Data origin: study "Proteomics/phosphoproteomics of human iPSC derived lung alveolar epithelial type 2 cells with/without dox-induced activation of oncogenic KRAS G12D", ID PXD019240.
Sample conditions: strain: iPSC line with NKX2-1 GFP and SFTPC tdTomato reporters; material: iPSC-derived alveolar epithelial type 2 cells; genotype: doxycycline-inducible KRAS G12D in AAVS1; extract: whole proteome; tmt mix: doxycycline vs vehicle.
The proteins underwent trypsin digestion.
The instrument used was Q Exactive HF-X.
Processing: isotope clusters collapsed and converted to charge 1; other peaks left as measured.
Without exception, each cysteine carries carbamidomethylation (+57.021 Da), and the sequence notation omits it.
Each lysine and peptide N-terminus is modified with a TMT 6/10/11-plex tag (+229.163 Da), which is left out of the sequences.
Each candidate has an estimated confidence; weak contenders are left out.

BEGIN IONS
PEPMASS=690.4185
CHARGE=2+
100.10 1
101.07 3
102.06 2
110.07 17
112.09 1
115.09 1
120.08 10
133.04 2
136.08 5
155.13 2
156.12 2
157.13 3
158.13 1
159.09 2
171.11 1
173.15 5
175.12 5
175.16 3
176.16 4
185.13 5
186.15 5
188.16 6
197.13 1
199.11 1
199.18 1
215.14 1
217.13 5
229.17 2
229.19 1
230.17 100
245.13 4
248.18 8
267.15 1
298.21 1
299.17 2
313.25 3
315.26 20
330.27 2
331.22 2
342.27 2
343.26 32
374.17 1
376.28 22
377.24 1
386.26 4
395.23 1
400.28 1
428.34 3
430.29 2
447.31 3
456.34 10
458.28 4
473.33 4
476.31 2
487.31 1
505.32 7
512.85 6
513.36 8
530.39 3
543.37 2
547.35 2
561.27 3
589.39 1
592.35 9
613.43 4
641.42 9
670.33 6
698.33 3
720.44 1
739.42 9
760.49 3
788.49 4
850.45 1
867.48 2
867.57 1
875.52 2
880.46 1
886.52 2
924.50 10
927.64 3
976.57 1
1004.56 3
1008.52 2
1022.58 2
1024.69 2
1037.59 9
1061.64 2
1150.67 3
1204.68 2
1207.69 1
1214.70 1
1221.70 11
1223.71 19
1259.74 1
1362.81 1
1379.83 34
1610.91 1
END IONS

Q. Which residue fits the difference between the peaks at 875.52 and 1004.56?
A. Gap: 129.04 | Match: glutamate (E) | Residue mass: 129.04

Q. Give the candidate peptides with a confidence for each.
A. LLGQFSEK - 0.99

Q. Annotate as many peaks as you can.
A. 101.07 [imm Q]; 102.06 [imm E]; 120.08 [imm F]; 230.17 [cleaved tag]; 299.17 [internal LGQ]; 315.26 [a1]; 343.26 [b1]; 376.28 [y1]; 428.34 [a2]; 456.34 [b2]; 487.31 [y2-H2O]; 505.32 [y2]; 513.36 [b3]; 592.35 [y3]; 613.43 [a4]; 641.42 [b4]; 739.42 [y4]; 760.49 [a5]; 788.49 [b5]; 850.45 [y5-NH3]; 867.48 [y5]; 875.52 [b6]; 924.50 [y6]; 976.57 [a7]; 1004.56 [b7]; 1037.59 [y7]; 1379.83 [parent]

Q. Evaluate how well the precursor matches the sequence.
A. The expected m/z is 690.4186, making the error -0.1 ppm.